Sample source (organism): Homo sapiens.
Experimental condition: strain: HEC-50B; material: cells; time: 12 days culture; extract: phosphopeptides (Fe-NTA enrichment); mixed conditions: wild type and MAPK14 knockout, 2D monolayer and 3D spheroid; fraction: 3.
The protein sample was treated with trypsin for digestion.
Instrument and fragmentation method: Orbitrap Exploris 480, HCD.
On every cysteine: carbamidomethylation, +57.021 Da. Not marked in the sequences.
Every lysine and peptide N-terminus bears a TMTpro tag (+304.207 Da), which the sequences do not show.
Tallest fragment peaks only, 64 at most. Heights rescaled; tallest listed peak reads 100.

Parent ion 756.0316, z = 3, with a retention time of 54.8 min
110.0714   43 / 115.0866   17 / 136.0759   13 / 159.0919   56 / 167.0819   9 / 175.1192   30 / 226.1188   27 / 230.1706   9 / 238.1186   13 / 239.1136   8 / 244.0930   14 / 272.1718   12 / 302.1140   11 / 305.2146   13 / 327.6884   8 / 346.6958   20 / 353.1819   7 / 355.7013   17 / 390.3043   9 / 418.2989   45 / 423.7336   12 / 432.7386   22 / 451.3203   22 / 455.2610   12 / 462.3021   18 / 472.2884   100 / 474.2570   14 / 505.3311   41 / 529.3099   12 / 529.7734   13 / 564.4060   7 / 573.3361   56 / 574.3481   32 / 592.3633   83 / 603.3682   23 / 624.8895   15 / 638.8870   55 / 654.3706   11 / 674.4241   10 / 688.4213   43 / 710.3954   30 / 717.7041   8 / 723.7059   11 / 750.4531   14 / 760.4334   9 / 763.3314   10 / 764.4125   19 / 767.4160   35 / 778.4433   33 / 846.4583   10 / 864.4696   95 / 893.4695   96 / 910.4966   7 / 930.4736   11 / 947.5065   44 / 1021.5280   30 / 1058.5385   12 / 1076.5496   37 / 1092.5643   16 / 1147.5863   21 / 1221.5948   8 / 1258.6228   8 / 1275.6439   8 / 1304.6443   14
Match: LSSWDQAET[+79.9663]PGHTPSLR (near certain)
Molecular formula: C89[13C]7H150N25[15N]2O34P
Precursor error: -1.0 ppm
Explained intensity: 72%
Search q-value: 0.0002
Organism: Homo sapiens
Measured neutral mass: 2265.073 Da
Order not fixed by the main ion series: E8-T9, P14-L16
Fragment matches:
175.12 y1 +R
472.29 y4 +PSL
573.34 y5 +T
710.40 y6 +H
355.70 y6^2
767.42 y7 +G
864.47 y8 +P
432.74 y8^2
418.30 b1 +L
505.33 b2 +S
592.36 b3 +S
778.44 b4 +W
893.47 b5 +D
1021.53 b6 +Q
1092.56 b7 +A
455.26 y4-NH3
346.70 y6-H2O^2
846.46 y8-H2O
423.73 y8-H2O^2
947.51 y9-H3PO4
474.26 y9-H3PO4^2
1076.55 y10-H3PO4
1147.59 y11-H3PO4
1275.64 y12-H3PO4
574.35 b3-H2O
760.43 b4-H2O
1304.64 b9-H3PO4
390.30 a1
750.45 a4
239.11 HT internal
244.09 DQ internal
302.11 WD internal
110.07 immonium H
159.09 immonium W
305.21 whole tag